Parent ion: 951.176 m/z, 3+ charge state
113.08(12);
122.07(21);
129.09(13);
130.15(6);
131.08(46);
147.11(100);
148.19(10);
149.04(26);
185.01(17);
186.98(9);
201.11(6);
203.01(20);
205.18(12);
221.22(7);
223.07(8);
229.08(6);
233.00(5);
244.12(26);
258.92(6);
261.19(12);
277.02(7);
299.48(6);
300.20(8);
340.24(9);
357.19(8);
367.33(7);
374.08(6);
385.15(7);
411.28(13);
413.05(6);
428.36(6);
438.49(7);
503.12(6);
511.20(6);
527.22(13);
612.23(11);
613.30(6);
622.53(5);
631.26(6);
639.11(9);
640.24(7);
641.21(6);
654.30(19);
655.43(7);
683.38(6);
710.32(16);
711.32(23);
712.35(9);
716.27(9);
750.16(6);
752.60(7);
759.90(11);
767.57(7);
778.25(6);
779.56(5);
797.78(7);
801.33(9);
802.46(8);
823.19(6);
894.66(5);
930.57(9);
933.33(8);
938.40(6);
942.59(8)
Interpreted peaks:
147.11  y1 +K
244.12  y2 +P
357.19  y3 +L
654.30  y6 +PLS
801.33  y7 +F
716.27  y12^2
229.08  b2 +EV
385.15  b4 +VG
527.22  b6 +AA
711.32  b8 +LA
129.09  y1-H2O
340.24  y3-NH3
201.11  a2
300.20  a3
683.38  a8
655.43  y6+i
712.35  b8+i
Proposed sequence: EVVGAALAPSDPLEAPYLEQFPLSLPK
Certainty: 90%
PTMs: none | Matched intensity: 38% | Bonds covered: 10 of 26 | Precursor neutral mass: 2850.506 Da | Order not shown by the fragments: E1-V2, V3-G4, L7-A8, P9-A15, P16-Q20, P22-S24

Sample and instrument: Sample species: Mus musculus. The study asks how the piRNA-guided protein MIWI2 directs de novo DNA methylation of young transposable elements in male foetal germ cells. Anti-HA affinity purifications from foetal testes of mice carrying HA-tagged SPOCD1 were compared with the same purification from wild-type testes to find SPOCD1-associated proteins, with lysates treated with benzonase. Recorded for this sample: material: foetal testis; time: embryonic day 16.5; genotype: Spocd1 HA-tagged (Spocd1HA/+); treatment: benzonase; extract: anti-HA immunoprecipitation. The digest was prepared with trypsin. MS/MS on Orbitrap Fusion Lumos, fragmentation by HCD. Expect fragment mass errors of up to 0.5 m/z.